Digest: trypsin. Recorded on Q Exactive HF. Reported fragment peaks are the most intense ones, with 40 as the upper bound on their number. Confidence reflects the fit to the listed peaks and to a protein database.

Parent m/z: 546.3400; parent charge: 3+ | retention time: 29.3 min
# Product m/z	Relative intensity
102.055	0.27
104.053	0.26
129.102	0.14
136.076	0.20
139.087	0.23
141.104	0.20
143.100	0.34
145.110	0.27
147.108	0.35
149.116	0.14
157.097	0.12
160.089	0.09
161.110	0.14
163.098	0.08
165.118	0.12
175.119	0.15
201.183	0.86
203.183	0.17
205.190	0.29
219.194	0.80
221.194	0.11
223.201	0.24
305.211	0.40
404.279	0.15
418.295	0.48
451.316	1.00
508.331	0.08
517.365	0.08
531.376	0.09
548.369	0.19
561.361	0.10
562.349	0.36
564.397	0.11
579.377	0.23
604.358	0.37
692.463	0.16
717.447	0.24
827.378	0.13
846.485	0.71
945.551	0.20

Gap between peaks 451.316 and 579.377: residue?
They sit 128.061 apart, and that matches glutamine (Q) (residue mass 128.059).

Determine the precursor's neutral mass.
A neutral mass of 1635.998 Da follows from (m/z − 1.00728) × 3.

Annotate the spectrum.
451.316: y(1), 579.377: y(2), 692.463: y(3), 418.295: b(1), 604.358: b(3), 717.447: b(4), 846.485: b(5), 945.551: b(6), 561.361: y(2)-H2O, 562.349: y(2)-NH3, 508.331: y(6)-H2O++, 102.055: immonium E, 305.211: intact tag

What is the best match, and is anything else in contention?
[+304.2054]-IEGLEVLQK[+304.2054]
Posterior probability: 0.99

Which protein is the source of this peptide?
Protein phosphatase 1 regulatory subunit 7 (A0A3Q1GTM3), residues 76 to 84.

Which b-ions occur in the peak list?
b1, b3, b4, b5 and b6.